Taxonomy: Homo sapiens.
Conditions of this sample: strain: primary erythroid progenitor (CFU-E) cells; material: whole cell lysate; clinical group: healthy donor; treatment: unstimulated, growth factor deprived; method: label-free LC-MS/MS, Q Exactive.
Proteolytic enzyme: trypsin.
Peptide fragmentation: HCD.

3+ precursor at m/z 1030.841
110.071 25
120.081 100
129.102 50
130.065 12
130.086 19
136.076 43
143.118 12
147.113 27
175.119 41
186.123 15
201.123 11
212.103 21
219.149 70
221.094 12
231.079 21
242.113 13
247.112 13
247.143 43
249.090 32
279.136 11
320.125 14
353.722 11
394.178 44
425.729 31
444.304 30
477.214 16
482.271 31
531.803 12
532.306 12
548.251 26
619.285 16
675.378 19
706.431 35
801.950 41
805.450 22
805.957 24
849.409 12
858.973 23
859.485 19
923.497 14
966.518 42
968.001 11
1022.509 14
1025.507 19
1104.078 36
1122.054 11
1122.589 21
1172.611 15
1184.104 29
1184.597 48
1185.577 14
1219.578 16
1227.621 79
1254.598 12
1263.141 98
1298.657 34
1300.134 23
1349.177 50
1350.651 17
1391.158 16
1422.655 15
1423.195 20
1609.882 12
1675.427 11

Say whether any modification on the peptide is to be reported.
Yes, the peptide is modified: oxidation on M3 and carbamidomethylation on C8.

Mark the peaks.
y1+ 175.119, y3+ 444.304, y7++ 425.729, y8++ 482.271, y9++ 531.803, y12++ 675.378, y15++ 801.950, y16++ 858.973, y18++ 966.518, y20++ 1104.078, y21++ 1184.104, y22++ 1227.621, y23++ 1263.141, y24++ 1298.657, y25++ 1349.177, b2+ 247.143, b3+ 394.178, y23-NH3++ 1254.598, b4-H2O+ 477.214, b5-H2O+ 548.251, b6-H2O+ 619.285, a2+ 219.149, int(TV) 201.123, int(NP) 212.103, int(M[+15.9949]T-CO) 221.094, int(M[+15.9949]T-H2O) 231.079, int(VM[+15.9949]) 247.112, int(M[+15.9949]T) 249.090, int(M[+15.9949]TA) 320.125, immonium F 120.081, immonium Y 136.076, y9++ M+1 532.306, y21++ M+1 1184.597

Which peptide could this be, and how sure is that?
{"FVM[+15.9949]TAASC[+57.0215]FQSQNPGVSTVVLGAYDLRR": "near certain"}

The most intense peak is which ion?
m/z 120.081: immonium F, the immonium ion of phenylalanine.

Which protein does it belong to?
Azurocidin (AZU1, P20160), residues 61 to 88.